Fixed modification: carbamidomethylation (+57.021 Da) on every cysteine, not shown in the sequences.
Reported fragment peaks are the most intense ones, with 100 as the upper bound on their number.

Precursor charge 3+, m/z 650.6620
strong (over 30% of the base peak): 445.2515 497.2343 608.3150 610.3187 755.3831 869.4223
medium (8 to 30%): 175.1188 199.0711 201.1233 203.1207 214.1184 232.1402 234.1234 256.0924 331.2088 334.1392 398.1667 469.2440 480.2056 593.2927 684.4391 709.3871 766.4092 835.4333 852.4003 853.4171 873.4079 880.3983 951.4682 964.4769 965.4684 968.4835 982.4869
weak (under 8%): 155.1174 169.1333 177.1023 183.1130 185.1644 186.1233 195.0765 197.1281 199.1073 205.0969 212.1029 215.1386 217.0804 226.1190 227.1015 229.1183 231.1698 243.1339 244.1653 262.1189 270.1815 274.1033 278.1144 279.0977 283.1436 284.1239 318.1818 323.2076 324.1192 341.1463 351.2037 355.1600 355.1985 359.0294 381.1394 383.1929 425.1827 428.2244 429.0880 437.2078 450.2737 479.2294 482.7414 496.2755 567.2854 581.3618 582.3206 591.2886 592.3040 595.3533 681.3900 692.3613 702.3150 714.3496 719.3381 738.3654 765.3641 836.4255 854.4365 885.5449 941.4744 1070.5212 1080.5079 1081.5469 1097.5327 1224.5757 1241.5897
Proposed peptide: NPEGVLVGSEVNFYNVGR, 0.99
Elemental formula: C86H132N24O28; Calculated monoisotopic mass: 1948.9643 Da; Bonds covered: 16 of 17; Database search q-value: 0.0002; Taxon: Aquifex aeolicus; Observed mass: 1948.964 Da; Specificity: one end was not made by the enzyme; Order not fixed by the main ion series: N1-P2
Ion assignments: y1 175.1188, y2 232.1402, y3 331.2088, y4 445.2515, y5 608.3150, y6 755.3831, y7 869.4223, y9 1097.5327, y11 1241.5897, b2 212.1029, b3 341.1463, b4 398.1667, b5 497.2343, b6 610.3187, b7 709.3871, b8 766.4092, b10 982.4869, b11 1081.5469, y4-NH3 428.2244, y5-NH3 591.2886, y7-NH3 852.4003, y8-NH3 951.4682, y9-NH3 1080.5079, b2-NH3 195.0765, b3-NH3 324.1192, b4-NH3 381.1394, b5-H2O 479.2294, b5-NH3 480.2056, b6-H2O 592.3040, b6-NH3 593.2927, b7-NH3 692.3613, b9-H2O 835.4333, b10-H2O 964.4769, a5 469.2440, a6 582.3206, a7 681.3900, internal-VN-CO 186.1233, internal-SE-H2O 199.0711, internal-PE-CO 199.1073, internal-EV-CO 201.1233, internal-VN 214.1184, internal-SE 217.0804, internal-PE 227.1015, internal-EV 229.1183, internal-NF-CO 234.1234, internal-GSE-H2O 256.0924, internal-NF 262.1189, internal-GVL 270.1815, internal-GSE 274.1033, internal-YN 278.1144, internal-PEG 284.1239, internal-PEGV 383.1929, internal-NFY 425.1827, internal-PEGVL 496.2755

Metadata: The sample analysed here came from Aquifex aeolicus. Sample details: strain: VF5; material: cells; medium: SME mineral medium with thiosulfate under H2/CO2; time: late exponential phase; extract: total protein extract (5% SDS), S-Trap digestion. Proteins were cut into peptides with trypsin. Fragmentation was carried out by HCD, with Q Exactive as the instrument.